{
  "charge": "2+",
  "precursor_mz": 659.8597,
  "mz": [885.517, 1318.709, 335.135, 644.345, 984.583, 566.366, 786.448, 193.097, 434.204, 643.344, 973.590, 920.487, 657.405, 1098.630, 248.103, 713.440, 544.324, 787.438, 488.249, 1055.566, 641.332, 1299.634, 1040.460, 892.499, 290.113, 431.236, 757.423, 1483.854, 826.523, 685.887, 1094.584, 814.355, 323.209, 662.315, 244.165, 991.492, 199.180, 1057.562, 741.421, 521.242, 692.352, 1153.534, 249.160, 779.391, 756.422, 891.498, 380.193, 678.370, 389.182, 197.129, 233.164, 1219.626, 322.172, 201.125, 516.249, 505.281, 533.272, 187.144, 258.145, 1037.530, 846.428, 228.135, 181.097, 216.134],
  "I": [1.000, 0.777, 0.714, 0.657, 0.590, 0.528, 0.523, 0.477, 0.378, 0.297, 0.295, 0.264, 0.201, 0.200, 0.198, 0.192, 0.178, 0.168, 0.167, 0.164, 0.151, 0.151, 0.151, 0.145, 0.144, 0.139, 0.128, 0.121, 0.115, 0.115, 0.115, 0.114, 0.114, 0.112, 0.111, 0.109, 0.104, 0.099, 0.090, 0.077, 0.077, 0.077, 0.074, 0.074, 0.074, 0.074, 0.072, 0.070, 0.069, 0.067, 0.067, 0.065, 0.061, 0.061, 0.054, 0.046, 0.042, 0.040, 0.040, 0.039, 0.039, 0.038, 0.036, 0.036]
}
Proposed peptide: [Carbamidomethyl]-YNVVEILQQR
P(correct): 80%
Alternatives: none
Measured neutral mass: 1317.705 Da
Ions assigned: [(193.097, "a1"), (335.135, "b2"), (431.236, "y3"), (434.204, "b3"), (505.281, "a4"), (516.249, "b4-NH3"), (533.272, "b4"), (544.324, "y4"), (657.405, "y5"), (662.315, "b5"), (786.448, "y6"), (885.517, "y7"), (984.583, "y8"), (1098.630, "y9"), (1318.709, "p")]

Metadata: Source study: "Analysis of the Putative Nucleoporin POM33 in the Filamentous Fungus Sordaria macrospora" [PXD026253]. The biological source of the sample is Sordaria macrospora. Experimental condition: material: mycelium; medium: biomalt maize medium (BMM), liquid; time: 3 days growth; extract: anti-TagRFP-T pulldown, in-gel tryptic digest. The digest was prepared with trypsin. For these measurements the instrument was Q Exactive HF. Fragment peaks have been charge-reduced to 1+ wherever their charge could be determined.